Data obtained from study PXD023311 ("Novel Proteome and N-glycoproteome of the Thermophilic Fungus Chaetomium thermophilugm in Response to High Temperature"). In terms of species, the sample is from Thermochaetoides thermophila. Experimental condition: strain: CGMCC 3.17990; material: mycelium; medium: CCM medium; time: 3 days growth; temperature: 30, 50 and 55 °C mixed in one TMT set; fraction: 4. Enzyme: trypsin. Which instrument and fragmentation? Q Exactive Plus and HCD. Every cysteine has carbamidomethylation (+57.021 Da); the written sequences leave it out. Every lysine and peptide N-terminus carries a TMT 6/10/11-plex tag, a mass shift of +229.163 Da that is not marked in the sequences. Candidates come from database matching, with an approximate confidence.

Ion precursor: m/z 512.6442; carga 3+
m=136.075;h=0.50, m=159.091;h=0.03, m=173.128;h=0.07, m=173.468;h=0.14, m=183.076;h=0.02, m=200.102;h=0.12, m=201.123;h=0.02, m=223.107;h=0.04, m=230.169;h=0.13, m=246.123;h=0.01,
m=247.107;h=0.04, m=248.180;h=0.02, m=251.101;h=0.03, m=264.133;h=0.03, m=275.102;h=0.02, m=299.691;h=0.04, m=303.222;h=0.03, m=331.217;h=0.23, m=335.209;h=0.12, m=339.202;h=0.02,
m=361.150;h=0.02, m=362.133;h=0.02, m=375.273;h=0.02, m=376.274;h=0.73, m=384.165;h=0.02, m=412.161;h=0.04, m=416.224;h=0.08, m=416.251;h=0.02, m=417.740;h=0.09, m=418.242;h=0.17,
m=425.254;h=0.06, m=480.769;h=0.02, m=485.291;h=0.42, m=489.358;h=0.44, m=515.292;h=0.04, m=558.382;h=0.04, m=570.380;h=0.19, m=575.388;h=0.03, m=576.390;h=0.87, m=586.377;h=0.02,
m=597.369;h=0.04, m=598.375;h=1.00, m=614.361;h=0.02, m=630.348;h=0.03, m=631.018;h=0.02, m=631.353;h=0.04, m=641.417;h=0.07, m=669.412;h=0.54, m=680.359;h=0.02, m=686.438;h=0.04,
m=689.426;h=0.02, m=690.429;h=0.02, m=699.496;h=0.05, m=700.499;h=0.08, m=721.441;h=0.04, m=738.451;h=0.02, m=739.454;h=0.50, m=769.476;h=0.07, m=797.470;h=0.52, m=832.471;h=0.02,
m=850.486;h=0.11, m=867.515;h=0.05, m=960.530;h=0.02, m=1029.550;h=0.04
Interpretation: TPGLAQYSIK
Confidence: confident
Alternatives: none found
Elemental formula: C65[13C]8H120N14[15N]2O19
Monoisotopic mass: 1534.9125 Da
Mass error: -1.1 ppm
Share of listed intensity explained: 83%
Backbone bonds with an ion: 8 of 9
Protein: T-complex protein 1 subunit theta-like protein (CTHT_0026160, G0S6B5)
Order not shown by the fragments: P2-G3
Matched peaks: 376.274 -> y1; 489.358 -> y2; 576.390 -> y3; 739.454 -> y4; 867.515 -> y5; 331.217 -> b1; 485.291 -> b3; 598.375 -> b4; 669.412 -> b5; 797.470 -> b6; 960.530 -> b7; 558.382 -> y3-H2O; 721.441 -> y4-H2O; 850.486 -> y5-NH3; 425.254 -> y5-H2O 2+; 1029.550 -> b8-H2O; 303.222 -> a1; 570.380 -> a4; 641.417 -> a5; 769.476 -> a6; 173.128 -> int SI-CO; 200.102 -> int AQ; 201.123 -> int SI; 223.107 -> int YS-CO; 251.101 -> int YS; 339.202 -> int PGLA; 136.075 -> Imm-Y; 230.169 -> tag ion